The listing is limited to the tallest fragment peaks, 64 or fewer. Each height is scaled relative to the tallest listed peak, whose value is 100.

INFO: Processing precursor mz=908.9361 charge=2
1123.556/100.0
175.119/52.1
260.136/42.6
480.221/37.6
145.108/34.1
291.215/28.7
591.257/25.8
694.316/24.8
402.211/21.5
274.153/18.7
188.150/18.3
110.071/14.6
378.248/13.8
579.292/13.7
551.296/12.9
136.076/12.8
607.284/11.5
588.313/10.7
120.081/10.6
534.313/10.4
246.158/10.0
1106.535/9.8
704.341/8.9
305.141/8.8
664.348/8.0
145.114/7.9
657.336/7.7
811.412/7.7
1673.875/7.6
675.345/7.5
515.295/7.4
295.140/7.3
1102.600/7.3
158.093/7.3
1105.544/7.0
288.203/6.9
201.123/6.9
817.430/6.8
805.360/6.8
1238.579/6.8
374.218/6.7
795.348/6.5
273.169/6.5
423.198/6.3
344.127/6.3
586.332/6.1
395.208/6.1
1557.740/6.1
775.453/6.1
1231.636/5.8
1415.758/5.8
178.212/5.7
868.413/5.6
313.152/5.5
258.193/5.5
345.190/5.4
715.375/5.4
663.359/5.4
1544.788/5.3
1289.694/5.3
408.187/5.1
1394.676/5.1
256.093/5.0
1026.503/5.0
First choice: [iTRAQ4plex]-DYGVDPSQFSGTLMR
ID confidence: confident
Competing matches: none in contention
PTMs: an iTRAQ 4-plex tag on the N-terminus; Formula: C76[13C]3H121N20[15N]O26S; Monoisotopic mass: 1815.8583 Da; Precursor mass error: -0.4 ppm; Explained intensity: 53%; Organism: Mus musculus; Precursor neutral mass: 1815.858 Da; Order taken from the database: S7-Q8, S10-M14
Peaks accounted for:
1123.556,y10
175.119,y1
260.136,b1
480.221,b3
145.108,cleaved tag
694.316,b5
579.292,b4
551.296,a4
136.076,imm(Y)
120.081,imm(F)
1106.535,y10-NH3
664.348,y6
811.412,y7
295.140,int. PSQ-H2O
158.093,y1-NH3
1105.544,y10-H2O
1238.579,y11
423.198,b2
395.208,a2
1557.740,y14
313.152,int. PSQ
1394.676,y13
1026.503,y9

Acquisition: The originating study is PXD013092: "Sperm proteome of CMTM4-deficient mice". The sample was obtained from Mus musculus. Conditions of this sample: material: sperm; itraq mix: Cmtm4 knockout and wild type. Digestion of the proteins employed trypsin. Mass spectrometer: Q Exactive.